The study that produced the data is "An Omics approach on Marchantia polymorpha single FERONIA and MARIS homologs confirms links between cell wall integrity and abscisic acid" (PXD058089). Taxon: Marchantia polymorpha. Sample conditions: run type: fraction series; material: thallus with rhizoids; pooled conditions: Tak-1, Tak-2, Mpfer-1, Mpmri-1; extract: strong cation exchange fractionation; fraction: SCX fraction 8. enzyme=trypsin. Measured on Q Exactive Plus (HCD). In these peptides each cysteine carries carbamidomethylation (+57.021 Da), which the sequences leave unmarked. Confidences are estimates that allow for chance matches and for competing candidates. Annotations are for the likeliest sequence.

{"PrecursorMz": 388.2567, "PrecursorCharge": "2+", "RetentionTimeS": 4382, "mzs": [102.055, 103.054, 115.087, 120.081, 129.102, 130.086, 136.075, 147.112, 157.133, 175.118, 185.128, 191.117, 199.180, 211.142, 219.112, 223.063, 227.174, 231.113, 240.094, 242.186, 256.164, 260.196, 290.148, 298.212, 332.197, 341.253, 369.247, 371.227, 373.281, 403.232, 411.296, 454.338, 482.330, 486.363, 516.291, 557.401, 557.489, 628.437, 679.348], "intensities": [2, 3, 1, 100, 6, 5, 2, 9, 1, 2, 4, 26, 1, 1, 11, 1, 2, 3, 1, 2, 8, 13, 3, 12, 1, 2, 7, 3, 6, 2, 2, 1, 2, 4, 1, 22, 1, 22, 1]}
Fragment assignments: y1 at 147.112 | y2 at 260.196 | y3 at 373.281 | y4 at 486.363 | y5 at 557.401 | y6 at 628.437 | b2 at 219.112 | b3 at 290.148 | b4 at 403.232 | y1-18 at 129.102 | y1-17 at 130.086 | y2-18 at 242.186 | a2 at 191.117 | AL-28 internal at 157.133 | AL internal at 185.128 | LL-28 internal at 199.180 | LL internal at 227.174 | AAL internal at 256.164 | ALL internal at 298.212 | AALL internal at 369.247 | ALLL internal at 411.296 | imm. F at 120.081
Match: FAALLLK
Match confidence: 99%
PTMs: none | Chemical formula: C39H66N8O8 | Calculated monoisotopic mass: 774.5004 Da | Mass error: -1.9 ppm | Bonds covered: 6 of 6 | Protein match: Uncharacterized protein (AXG93_1712s1610, A0A176W0F3) | Protein positions: 166-172 | Protein's organism: Marchantia polymorpha | Residues whose order the peaks leave open: none